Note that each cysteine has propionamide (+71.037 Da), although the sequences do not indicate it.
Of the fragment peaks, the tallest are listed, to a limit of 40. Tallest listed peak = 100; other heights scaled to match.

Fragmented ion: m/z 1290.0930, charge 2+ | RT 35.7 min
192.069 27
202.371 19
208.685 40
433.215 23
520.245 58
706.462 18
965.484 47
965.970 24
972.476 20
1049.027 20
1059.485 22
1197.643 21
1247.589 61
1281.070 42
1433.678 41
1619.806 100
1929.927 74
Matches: {"MSGECAPNVSVSVSTSHTTISGGGSR": "fairly high"}
Mods: only the fixed ones
Calculated monoisotopic mass: 2578.1752 Da
Error: -1.4 ppm
Explained intensity: 71%
Protein: Keratin, type II cytoskeletal 1 (KRT1, P04264)
Measured neutral mass: 2578.171 Da
Assignments: 433.215 [y5], 520.245 [y6], 972.476 [y10], 1247.589 [y13], 1433.678 [y15], 1619.806 [y17], 1929.927 [y20], 965.484 [y20^2+], 1281.070 [precursor-18^2+]

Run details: Sample: Mus musculus. Recorded for this sample: strain: NIH-3T3; material: fibroblast cells; treatment: retroviral transduction of ARHGAP36-LAP; time: 24 hours after transduction; medium: DMEM with 10% calf serum; extract: LAP tandem affinity purification (anti-GFP and S-protein beads), on-bead digest. The digesting enzyme was trypsin.